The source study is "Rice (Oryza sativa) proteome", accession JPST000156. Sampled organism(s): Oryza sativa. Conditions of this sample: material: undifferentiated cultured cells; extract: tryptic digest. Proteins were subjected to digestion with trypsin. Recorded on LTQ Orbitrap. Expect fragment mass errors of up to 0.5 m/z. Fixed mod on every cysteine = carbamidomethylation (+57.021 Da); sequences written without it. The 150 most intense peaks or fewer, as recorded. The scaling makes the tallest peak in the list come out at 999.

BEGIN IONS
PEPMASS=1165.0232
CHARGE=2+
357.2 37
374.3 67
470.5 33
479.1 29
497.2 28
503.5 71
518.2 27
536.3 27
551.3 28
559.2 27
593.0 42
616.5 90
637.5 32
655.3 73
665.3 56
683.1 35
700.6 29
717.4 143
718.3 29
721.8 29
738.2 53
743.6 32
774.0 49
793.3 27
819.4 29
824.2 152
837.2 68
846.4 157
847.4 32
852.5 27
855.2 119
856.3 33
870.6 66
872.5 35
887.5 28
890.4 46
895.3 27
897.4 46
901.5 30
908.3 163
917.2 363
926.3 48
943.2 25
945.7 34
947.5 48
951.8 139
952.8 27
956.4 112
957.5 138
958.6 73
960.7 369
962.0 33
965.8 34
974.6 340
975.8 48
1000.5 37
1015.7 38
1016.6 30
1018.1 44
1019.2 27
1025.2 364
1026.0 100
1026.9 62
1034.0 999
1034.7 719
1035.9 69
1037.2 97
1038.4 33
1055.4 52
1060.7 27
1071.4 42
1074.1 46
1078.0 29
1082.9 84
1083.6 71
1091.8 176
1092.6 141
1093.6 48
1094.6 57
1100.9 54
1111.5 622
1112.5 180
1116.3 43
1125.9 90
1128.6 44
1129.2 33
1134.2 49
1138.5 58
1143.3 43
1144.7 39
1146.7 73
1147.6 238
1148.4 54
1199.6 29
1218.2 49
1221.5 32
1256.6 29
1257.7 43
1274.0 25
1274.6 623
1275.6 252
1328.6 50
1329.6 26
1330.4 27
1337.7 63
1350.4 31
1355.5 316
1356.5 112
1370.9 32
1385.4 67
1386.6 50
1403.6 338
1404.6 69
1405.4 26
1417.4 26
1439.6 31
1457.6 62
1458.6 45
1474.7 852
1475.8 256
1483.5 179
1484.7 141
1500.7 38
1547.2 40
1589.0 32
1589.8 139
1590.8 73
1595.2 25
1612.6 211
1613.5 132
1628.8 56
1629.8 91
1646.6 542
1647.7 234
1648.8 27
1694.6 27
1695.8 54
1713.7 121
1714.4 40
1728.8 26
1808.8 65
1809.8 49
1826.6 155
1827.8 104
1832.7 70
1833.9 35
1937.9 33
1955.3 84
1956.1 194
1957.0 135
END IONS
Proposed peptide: FDFSWGDAEYHQETLENLK
Match confidence: 0.99
Next best: nothing close
Monoisotopic mass: 2328.0335 Da
Precursor mass error: -0.7 ppm
Share of listed intensity explained: 64%
Bonds covered: 15 of 18
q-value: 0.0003
Neutral mass: 2328.032 Da
Order taken from the database: F1-D2, N17-K19
Fragment ions: 357.2: y3-NH3, 374.3: y3, 479.1: b4-H2O, 497.2: b4, 616.5: y5, 655.3: a5, 665.3: b5-H2O, 717.4: y6, 718.3: y6 M+1, 824.2: y14(2+), 837.2: b7-H2O, 846.4: y7, 847.4: y7 M+1, 855.2: b7, 856.3: b7 M+1, 908.3: b8-H2O, 917.2: y15(2+), 926.3: b8, 956.4: y8-H2O, 957.5: y8-NH3, 958.6: y8-NH3 M+1, 960.7: y16(2+), 974.6: y8, 1025.2: y17-H2O(2+), 1034.0: y17(2+), 1055.4: b9, 1111.5: y9, 1112.5: y9 M+1, 1256.6: y10-H2O, 1257.7: y10-NH3, 1274.6: y10, 1275.6: y10 M+1, 1355.5: b11, 1356.5: b11 M+1, 1403.6: y11, 1404.6: y11 M+1, 1474.7: y12, 1475.8: y12 M+1, 1483.5: b12, 1484.7: b12 M+1, 1589.8: y13, 1590.8: y13 M+1, 1612.6: b13, 1613.5: b13 M+1, 1628.8: y14-H2O, 1629.8: y14-NH3, 1646.6: y14, 1647.7: y14 M+1, 1713.7: b14, 1808.8: b15-H2O, 1826.6: b15, 1827.8: b15 M+1